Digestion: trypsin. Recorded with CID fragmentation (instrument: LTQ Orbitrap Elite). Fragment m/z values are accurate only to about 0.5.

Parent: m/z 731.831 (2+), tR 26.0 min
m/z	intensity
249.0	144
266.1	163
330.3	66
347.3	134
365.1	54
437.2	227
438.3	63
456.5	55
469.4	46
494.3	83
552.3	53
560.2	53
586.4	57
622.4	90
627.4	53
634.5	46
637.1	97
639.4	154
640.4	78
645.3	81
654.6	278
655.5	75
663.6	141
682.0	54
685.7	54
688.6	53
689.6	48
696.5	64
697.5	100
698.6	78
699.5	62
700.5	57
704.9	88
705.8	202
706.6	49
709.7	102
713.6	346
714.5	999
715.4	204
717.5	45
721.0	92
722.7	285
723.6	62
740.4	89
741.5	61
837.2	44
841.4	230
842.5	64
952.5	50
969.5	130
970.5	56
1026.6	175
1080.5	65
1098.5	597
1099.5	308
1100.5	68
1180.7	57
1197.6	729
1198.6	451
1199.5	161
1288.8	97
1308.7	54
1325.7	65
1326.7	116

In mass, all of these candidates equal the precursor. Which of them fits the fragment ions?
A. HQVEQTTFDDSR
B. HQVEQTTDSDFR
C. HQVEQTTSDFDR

The peptide is HQVEQTTSDFDR (C). Matching the b and y ions to the spectrum gives 14 for A, 16 for B and 18 for C.

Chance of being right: 0.99
Ions assigned: 249.0: b2-NH3 | 266.1: b2 | 347.3: b3-H2O | 365.1: b3 | 437.2: y3 | 438.3: y3 isotope | 494.3: b4 | 552.3: y4 | 622.4: b5 | 639.4: y5 | 640.4: y5 isotope | 654.6: y11-H2O++ | 663.6: y11++ | 722.7: parent-H2O++ | 740.4: y6 | 841.4: y7 | 842.5: y7 isotope | 952.5: y8-NH3 | 969.5: y8 | 970.5: y8 isotope | 1026.6: b9 | 1080.5: y9-H2O | 1098.5: y9 | 1099.5: y9 isotope | 1180.7: y10-NH3 | 1197.6: y10 | 1198.6: y10 isotope | 1288.8: b11 | 1308.7: y11-NH3 | 1325.7: y11